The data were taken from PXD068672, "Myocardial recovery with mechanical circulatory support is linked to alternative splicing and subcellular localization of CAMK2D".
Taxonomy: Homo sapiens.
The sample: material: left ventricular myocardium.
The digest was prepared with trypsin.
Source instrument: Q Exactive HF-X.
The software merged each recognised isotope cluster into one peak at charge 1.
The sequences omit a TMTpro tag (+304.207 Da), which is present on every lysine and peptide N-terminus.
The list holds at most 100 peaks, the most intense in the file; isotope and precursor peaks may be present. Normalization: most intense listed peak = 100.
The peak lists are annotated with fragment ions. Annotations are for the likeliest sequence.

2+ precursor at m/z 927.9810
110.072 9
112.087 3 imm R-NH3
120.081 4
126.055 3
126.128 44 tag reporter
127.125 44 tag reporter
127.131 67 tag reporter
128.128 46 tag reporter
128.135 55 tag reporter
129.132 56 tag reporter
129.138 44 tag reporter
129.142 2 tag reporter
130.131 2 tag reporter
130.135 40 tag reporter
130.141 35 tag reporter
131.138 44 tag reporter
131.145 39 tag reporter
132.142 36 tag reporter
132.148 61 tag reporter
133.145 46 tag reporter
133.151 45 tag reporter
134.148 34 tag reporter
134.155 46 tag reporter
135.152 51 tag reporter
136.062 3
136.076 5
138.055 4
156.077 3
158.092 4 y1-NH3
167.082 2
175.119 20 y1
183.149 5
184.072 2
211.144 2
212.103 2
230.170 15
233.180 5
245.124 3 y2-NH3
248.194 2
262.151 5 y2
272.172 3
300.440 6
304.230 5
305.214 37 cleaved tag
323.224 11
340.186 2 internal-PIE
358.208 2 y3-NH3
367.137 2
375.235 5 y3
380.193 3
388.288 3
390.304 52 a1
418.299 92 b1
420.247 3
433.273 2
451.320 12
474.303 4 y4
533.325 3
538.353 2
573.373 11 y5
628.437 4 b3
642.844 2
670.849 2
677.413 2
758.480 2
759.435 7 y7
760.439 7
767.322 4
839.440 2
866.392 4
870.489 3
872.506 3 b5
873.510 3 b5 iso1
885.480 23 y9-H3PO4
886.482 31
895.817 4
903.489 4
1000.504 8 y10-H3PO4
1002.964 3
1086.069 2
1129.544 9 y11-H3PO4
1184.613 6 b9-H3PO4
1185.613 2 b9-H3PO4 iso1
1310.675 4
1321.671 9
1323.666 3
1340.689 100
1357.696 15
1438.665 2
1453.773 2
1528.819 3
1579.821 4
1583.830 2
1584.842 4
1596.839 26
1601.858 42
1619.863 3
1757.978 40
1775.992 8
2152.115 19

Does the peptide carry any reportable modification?
Yes, the peptide carries phosphorylation on S7.

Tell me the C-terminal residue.
R, arginine.

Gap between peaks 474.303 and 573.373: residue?
With a residue mass of 99.068, valine (V) matches the gap of 99.070.

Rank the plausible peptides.
IPIEDGS[+79.9663]GEVVLSR
Estimated probability: 99%
Competing matches: none

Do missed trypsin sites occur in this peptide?
No missed sites.

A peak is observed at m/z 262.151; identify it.
Peak m/z 262.151 -> y2: the last 2 residues (SR), charge 1+.